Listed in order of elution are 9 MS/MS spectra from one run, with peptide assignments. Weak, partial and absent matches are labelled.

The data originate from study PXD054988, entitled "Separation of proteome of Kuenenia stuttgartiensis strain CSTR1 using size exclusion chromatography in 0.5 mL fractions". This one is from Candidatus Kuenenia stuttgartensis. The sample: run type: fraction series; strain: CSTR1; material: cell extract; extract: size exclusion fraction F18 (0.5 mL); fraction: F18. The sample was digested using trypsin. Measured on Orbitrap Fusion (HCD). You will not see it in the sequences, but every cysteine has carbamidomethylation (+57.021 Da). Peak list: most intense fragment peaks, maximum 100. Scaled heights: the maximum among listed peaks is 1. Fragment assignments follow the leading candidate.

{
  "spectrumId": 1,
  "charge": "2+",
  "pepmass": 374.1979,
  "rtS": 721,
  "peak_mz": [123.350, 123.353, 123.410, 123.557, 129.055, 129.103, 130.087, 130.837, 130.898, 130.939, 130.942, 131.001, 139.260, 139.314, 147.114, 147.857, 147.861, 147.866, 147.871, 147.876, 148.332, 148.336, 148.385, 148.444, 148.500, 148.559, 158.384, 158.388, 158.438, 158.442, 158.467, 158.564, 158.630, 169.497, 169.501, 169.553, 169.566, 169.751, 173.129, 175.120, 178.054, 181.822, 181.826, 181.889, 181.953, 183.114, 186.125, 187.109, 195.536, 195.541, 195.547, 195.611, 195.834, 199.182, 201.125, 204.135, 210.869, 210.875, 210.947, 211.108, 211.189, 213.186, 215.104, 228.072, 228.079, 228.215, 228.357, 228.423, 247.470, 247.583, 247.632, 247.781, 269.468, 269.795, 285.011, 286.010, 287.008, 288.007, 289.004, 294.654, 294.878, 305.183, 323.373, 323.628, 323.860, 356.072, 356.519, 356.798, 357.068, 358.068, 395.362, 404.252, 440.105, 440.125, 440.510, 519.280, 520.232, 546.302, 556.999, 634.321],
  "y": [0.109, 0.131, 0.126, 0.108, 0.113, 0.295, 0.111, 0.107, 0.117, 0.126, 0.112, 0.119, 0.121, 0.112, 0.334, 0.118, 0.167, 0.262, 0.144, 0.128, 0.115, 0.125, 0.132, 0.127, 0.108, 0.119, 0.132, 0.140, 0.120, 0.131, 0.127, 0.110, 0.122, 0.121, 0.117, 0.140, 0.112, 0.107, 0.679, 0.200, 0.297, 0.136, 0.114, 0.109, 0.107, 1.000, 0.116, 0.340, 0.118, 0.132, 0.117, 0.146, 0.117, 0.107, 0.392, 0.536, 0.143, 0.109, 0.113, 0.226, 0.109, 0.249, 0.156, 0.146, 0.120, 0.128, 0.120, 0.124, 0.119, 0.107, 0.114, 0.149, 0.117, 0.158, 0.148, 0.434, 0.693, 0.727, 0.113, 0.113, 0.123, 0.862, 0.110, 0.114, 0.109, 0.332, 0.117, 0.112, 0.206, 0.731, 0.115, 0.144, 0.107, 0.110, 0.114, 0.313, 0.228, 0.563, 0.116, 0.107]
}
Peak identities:
ion	m/z
y1-H2O	129.10
y1-NH3	130.09
y1	147.11
y2-H2O	186.13
y2-NH3	187.11
a2	201.13
y2	204.14
b2-H2O	211.11
y3	305.18
y4	404.25
y5	519.28
Best match: EVDVTGK (90%)
Elemental formula: C31H54N8O13; Calculated monoisotopic mass: 746.3810 Da; Precursor error: +0.3 ppm

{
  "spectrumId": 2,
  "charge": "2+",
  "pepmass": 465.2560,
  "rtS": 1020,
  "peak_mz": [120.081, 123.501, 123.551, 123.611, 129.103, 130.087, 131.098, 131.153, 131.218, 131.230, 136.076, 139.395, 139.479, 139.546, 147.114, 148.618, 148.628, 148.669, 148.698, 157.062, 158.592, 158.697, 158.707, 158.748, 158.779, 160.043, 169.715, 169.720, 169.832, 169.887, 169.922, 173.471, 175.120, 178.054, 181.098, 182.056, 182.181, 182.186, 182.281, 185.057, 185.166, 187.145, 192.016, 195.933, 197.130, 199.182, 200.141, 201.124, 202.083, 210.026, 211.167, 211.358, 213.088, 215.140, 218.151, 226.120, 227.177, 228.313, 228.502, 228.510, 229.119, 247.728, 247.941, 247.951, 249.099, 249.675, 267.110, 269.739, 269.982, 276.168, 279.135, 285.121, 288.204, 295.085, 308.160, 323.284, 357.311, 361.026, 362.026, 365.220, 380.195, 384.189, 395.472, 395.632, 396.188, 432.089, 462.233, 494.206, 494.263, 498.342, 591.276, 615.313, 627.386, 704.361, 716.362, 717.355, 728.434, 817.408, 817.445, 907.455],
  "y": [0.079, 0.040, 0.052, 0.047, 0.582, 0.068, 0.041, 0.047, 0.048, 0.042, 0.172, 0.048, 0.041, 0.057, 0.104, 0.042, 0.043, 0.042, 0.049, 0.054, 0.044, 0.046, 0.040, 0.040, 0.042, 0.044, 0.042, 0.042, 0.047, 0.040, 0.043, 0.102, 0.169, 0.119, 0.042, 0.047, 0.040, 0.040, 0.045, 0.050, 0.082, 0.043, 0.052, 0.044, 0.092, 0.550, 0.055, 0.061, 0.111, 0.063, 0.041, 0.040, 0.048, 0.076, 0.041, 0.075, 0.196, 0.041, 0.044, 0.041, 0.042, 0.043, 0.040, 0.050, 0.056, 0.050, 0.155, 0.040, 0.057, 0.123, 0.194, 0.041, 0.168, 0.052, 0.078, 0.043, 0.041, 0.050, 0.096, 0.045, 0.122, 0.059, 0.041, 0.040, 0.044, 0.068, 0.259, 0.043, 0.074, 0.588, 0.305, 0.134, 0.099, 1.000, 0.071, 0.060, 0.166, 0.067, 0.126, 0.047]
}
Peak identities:
ion	m/z
y1	175.12
b2-NH3	185.06
b2	202.08
y4^2	249.68
b3-H2O	285.12
y2	288.20
y4	498.34
y5	627.39
y6	728.43
Best match: SNTEPLLR (75%)

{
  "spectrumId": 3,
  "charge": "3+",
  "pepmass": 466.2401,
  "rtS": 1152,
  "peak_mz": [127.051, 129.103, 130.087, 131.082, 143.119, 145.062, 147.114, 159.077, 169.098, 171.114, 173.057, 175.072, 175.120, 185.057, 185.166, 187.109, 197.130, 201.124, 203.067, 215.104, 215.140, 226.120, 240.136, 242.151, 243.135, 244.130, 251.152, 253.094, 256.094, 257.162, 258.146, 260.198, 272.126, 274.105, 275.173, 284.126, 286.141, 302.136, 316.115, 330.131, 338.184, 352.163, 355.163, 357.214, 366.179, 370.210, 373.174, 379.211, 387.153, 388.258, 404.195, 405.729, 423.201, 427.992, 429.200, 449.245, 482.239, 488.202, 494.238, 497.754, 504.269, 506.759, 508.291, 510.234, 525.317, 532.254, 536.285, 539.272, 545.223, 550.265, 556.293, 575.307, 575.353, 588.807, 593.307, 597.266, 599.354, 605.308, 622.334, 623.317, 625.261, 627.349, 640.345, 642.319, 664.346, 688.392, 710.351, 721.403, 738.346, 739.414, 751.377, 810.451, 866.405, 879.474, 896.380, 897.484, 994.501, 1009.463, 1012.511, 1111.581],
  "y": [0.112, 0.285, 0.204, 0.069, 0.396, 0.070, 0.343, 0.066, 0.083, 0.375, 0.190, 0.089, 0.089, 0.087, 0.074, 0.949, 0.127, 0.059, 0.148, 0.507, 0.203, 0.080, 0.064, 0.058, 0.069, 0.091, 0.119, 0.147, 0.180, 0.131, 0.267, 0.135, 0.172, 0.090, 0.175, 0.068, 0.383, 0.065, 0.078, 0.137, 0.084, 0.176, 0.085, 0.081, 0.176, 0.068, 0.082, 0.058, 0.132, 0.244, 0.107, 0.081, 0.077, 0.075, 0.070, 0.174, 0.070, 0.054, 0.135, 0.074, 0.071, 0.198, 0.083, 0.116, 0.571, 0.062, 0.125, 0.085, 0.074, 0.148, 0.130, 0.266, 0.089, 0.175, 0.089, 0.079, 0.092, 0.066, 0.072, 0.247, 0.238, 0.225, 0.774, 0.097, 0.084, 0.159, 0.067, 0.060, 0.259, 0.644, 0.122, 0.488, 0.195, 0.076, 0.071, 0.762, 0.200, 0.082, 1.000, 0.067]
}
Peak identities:
ion	m/z
y1-H2O	129.10
y1-NH3	130.09
internal-SA-CO	131.08
a2	143.12
internal-GD-CO	145.06
y1	147.11
internal-SA	159.08
b2	171.11
internal-GD	173.06
internal-DS-CO	175.07
internal-DS-H2O	185.06
internal-DV-CO	187.11
internal-DS	203.07
internal-DV	215.10
internal-LQ	242.15
internal-HL	251.15
internal-DH	253.09
internal-DSA-H2O	256.09
y2-H2O	257.16
a3	258.15
internal-GDV	272.13
internal-DSA	274.11
y2	275.17
internal-VDS-H2O	284.13
b3	286.14
internal-VDS	302.14
internal-DVD	330.13
internal-VDH	352.16
internal-DHL	366.18
y6^2	370.21
internal-VDSA	373.17
internal-HLQ	379.21
internal-GDVD	387.15
y3	388.26
y7^2	405.73
internal-AVDH	423.20
y8^2	449.25
internal-DHLQ	494.24
y9-H2O^2	497.75
y9^2	506.76
y4-NH3	508.29
y4	525.32
y10^2	556.29
y5-H2O	622.33
y5-NH3	623.32
y5	640.35
y12^2	642.32
y6-H2O	721.40
y6	739.41
y7	810.45
y8-H2O	879.47
y8	897.48
y9-H2O	994.50
b10	1009.46
y9	1012.51
y10	1111.58
Best match: LGDVDSAVDHLQK (99%)
Elemental formula: C59H97N17O22; Calculated monoisotopic mass: 1395.6994 Da; Precursor error: -0.7 ppm

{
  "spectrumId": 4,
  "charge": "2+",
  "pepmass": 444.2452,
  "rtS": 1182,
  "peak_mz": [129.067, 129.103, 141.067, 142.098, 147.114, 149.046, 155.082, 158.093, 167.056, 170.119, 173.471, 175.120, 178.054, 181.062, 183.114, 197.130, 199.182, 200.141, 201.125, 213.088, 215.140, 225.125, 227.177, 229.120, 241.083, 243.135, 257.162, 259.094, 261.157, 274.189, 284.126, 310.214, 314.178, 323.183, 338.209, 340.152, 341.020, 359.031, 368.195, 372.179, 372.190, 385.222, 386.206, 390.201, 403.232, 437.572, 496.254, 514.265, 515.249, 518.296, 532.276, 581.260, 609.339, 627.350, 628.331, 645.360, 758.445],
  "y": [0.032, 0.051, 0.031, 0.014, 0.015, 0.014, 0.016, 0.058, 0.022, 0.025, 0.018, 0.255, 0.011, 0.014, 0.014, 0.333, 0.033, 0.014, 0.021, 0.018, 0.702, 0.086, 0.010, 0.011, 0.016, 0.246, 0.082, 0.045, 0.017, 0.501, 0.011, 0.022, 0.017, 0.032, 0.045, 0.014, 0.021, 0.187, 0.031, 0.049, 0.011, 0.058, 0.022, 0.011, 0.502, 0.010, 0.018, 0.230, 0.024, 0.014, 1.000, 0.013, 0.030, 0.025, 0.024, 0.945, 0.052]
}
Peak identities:
ion	m/z
y1-NH3	158.09
y1	175.12
internal-LL-CO	199.18
internal-EV-CO	201.13
a2	215.14
b2-H2O	225.13
internal-LL	227.18
internal-EV	229.12
internal-EE-H2O	241.08
b2	243.14
y2-NH3	257.16
internal-EE	259.09
y2	274.19
y5-H2O^2	314.18
y5^2	323.18
b3-H2O	338.21
internal-LEE	372.18
y3-H2O	385.22
y3-NH3	386.21
y3	403.23
y4-H2O	514.27
y4-NH3	515.25
y4	532.28
y5-H2O	627.35
y5-NH3	628.33
y5	645.36
y6	758.45
Best match: ELLEEVR (98%)
Elemental formula: C38H66N10O14; Calculated monoisotopic mass: 886.4760 Da; Precursor error: -0.2 ppm

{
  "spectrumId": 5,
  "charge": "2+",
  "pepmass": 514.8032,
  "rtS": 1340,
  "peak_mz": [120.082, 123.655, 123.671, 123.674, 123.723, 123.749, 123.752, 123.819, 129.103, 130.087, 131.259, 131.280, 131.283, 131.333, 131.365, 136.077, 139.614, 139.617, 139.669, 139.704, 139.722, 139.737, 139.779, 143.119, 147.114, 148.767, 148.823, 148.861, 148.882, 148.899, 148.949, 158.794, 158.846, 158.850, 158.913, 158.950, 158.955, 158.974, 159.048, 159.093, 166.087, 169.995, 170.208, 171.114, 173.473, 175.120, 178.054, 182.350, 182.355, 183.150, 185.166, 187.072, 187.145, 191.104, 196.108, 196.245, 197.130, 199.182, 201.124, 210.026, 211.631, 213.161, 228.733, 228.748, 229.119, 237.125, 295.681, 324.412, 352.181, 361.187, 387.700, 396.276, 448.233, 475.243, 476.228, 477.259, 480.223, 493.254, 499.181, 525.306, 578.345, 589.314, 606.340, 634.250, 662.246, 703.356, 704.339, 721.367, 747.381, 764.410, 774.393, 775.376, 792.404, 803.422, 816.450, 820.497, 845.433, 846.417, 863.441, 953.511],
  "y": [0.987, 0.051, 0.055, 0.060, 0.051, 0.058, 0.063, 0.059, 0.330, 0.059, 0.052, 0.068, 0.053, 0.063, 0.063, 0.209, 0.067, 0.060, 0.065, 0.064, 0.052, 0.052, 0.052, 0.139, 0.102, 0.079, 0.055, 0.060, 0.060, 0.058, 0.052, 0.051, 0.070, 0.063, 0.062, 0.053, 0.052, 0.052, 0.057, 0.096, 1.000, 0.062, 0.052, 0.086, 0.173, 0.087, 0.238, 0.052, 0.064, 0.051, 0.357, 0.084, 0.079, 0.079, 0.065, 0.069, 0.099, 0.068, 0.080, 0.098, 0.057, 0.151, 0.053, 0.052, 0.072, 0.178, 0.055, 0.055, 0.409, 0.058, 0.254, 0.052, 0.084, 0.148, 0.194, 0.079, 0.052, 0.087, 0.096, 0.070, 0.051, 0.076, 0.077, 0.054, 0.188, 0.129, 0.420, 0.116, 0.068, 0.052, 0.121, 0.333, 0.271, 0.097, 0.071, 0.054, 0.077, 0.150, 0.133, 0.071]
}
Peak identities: none
Best match: no confident match

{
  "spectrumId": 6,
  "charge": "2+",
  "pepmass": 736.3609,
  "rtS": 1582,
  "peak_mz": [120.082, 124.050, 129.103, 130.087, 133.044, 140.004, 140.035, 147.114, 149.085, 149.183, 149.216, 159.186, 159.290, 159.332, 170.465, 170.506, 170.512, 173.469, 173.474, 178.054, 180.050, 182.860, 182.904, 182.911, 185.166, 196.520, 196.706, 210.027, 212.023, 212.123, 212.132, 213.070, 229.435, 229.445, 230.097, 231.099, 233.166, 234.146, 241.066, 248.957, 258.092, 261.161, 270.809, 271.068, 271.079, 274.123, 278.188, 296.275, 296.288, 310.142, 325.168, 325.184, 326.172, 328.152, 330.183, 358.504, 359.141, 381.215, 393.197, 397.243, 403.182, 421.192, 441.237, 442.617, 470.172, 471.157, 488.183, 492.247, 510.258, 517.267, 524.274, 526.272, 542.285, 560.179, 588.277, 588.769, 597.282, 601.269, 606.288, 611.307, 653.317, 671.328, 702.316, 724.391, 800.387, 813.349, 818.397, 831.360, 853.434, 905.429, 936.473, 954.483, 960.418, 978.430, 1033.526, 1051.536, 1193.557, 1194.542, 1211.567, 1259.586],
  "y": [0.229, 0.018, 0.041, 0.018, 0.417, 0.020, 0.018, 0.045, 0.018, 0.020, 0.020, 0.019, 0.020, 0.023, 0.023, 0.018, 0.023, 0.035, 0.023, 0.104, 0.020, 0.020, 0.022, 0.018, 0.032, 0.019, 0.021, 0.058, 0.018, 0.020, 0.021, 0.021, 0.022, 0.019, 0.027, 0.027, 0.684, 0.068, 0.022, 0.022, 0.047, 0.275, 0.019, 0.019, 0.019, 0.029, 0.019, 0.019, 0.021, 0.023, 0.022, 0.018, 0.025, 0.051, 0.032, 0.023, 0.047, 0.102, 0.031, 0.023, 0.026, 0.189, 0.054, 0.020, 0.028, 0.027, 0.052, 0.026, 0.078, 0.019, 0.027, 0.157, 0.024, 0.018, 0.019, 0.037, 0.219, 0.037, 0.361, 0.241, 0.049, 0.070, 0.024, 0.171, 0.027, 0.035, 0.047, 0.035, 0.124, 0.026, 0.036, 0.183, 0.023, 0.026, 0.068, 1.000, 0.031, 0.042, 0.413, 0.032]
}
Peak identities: none
Best match: unassigned

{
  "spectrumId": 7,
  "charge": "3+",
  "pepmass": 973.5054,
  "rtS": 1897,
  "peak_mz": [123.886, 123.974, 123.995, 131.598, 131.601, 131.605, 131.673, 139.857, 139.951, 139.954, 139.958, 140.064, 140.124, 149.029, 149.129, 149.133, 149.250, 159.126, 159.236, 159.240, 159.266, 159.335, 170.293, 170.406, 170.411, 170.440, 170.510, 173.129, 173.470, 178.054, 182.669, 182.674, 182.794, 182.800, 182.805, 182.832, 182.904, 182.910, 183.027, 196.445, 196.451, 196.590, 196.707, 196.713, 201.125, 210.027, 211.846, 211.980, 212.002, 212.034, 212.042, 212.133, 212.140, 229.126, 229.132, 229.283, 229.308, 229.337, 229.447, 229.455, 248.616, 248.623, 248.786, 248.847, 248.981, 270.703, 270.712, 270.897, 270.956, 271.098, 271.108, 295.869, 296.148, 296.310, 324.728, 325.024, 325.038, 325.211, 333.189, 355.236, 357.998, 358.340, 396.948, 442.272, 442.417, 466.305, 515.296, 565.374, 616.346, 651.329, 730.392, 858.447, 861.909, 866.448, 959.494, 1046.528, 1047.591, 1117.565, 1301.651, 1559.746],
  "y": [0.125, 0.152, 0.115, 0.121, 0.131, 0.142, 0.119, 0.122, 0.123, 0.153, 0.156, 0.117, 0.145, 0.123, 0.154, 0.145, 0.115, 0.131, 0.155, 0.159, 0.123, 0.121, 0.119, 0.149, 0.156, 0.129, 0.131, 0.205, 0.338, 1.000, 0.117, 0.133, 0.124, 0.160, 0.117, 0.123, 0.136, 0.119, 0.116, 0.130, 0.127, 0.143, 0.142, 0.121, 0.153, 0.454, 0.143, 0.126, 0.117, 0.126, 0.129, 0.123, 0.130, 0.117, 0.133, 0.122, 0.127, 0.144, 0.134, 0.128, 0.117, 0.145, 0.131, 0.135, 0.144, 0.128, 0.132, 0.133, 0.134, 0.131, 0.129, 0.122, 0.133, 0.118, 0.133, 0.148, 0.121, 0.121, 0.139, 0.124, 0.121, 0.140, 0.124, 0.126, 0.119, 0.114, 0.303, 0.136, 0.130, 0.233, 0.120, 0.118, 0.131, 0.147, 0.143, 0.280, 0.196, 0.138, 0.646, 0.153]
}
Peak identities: none
Best match: none found

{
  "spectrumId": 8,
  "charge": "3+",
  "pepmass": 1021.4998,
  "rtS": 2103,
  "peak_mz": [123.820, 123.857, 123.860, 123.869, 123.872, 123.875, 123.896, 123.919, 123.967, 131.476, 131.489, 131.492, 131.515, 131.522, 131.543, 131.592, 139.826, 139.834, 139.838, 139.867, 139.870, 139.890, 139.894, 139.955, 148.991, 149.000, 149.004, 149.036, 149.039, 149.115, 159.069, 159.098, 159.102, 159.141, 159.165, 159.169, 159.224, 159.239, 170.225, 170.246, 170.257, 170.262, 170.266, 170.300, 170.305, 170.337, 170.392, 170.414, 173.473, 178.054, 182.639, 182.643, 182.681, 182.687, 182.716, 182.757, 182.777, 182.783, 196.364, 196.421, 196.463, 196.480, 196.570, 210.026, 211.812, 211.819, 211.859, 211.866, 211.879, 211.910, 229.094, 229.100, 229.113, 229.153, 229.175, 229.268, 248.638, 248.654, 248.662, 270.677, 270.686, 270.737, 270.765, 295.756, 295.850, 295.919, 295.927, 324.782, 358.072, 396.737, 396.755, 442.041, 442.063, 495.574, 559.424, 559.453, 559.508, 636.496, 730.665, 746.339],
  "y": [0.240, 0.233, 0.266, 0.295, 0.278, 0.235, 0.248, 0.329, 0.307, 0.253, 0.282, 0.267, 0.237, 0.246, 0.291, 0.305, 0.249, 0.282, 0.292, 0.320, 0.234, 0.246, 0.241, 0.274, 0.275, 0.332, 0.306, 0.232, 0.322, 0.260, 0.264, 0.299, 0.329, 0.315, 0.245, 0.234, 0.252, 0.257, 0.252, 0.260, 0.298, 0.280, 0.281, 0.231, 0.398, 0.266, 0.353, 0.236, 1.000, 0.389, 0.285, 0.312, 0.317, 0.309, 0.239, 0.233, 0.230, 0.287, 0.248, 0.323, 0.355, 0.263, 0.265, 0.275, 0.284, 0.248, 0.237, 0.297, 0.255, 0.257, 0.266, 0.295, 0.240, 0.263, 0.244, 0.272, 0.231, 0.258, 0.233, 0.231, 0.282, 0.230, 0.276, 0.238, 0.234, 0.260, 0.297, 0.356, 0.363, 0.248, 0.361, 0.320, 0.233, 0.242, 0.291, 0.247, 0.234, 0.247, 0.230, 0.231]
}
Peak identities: none
Best match: no confident match

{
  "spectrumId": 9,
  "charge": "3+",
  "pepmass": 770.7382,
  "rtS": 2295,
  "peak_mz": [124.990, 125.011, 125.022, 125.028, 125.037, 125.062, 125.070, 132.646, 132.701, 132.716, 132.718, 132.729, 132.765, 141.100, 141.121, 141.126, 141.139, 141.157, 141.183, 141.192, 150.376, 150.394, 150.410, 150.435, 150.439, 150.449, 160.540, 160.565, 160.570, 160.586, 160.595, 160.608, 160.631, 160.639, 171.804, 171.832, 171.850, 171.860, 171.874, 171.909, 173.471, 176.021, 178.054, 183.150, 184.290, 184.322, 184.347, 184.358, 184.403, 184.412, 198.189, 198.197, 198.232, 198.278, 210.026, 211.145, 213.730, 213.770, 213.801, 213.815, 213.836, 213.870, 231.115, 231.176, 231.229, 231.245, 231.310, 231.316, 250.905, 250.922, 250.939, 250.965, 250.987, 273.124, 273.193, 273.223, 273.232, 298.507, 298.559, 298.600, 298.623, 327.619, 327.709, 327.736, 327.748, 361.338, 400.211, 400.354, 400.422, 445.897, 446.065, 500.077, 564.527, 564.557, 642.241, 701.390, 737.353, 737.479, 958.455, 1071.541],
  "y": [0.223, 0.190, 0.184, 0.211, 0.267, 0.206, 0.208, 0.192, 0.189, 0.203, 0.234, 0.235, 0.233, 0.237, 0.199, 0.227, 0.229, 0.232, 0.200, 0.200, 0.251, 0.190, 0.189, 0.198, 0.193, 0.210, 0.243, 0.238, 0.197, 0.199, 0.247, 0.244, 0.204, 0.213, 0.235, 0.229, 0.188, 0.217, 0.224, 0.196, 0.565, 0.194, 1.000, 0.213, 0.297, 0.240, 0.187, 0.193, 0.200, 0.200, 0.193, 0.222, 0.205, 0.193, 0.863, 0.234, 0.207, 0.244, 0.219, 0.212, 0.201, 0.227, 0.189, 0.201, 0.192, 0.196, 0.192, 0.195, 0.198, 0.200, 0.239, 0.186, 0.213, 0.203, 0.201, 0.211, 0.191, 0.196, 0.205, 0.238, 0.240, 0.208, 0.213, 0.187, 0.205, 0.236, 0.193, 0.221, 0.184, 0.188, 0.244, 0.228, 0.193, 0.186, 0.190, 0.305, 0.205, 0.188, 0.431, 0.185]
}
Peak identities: none
Best match: no reliable match